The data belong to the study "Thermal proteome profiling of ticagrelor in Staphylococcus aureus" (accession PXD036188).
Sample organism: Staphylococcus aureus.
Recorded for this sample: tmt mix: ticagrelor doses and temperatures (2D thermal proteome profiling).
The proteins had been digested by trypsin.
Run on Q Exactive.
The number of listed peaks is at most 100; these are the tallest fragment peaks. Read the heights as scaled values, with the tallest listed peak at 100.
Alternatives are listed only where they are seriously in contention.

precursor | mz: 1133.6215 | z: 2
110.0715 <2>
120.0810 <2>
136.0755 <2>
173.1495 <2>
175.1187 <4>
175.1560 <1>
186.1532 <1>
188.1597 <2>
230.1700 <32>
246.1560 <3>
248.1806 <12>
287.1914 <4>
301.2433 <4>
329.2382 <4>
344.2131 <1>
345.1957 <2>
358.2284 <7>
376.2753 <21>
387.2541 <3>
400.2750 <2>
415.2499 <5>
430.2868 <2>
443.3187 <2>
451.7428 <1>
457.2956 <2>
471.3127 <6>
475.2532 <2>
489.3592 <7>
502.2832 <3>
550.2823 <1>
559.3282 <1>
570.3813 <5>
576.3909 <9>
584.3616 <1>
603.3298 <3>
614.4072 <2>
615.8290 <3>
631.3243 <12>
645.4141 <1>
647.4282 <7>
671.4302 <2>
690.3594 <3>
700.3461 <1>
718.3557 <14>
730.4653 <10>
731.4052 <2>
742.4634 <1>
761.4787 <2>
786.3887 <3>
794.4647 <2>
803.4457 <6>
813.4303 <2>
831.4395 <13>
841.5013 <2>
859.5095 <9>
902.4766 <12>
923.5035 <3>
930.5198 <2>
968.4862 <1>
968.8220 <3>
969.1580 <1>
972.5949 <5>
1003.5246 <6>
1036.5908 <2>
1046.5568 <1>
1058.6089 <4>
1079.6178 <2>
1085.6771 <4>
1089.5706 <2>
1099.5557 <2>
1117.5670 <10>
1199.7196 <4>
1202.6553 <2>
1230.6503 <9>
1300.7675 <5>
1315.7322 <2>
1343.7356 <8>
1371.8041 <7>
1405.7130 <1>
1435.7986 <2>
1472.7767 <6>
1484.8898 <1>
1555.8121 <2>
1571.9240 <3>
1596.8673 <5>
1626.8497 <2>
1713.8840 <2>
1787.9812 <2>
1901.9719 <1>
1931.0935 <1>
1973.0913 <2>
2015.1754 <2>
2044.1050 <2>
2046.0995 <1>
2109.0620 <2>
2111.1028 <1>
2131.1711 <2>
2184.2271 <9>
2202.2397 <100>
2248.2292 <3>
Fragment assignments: 230.1700 tag ion | 376.2753 y1 | 718.3557 b5 | 831.4395 b6 | 631.3243 b4 | 902.4766 b7 | 1117.5670 b9 | 730.4653 y5-CH4SO | 576.3909 y3 | 1230.6503 b10 | 859.5095 y6-CH4SO | 1343.7356 b11 | 1371.8041 y11-CH4SO | 647.4282 y4 | 489.3592 y2 | 803.4457 a6 | 1003.5246 b8 | 1472.7767 b12 | 1300.7675 y10-CH4SO | 972.5949 y7-CH4SO | 415.2499 b2 | 1199.7196 y9-CH4SO | 287.1914 b1 | 1085.6771 y8-CH4SO | 603.3298 a4 | 502.2832 b3 | 690.3594 a5 | 1571.9240 y13-CH4SO | 923.5035 y6 | 387.2541 a2 | 1555.8121 b13-CH4SO | 1099.5557 b9-H2O | 1626.8497 b14-CH4SO | 813.4303 b6-H2O | 1202.6553 a10 | 1315.7322 a11 | 794.4647 y5 | 1089.5706 a9 | 1036.5908 y7 | 1713.8840 b15-CH4SO | 1435.7986 y11 | 1484.8898 y12-CH4SO | 700.3461 b5-H2O
Top candidate: [+229.1629]-GQSESIATNLIEM[+15.9949]ASLK[+229.1629]
Match confidence: very high
Competing matches: none close
Mods: a TMT 6/10/11-plex tag on the N-terminus, oxidation on M13 and a TMT 6/10/11-plex tag on K17; Elemental formula: C91[13C]8H170N22[15N]2O33S; Mass error: -0.3 ppm; Intensity explained: 52%; Backbone bonds with an ion: 16 of 16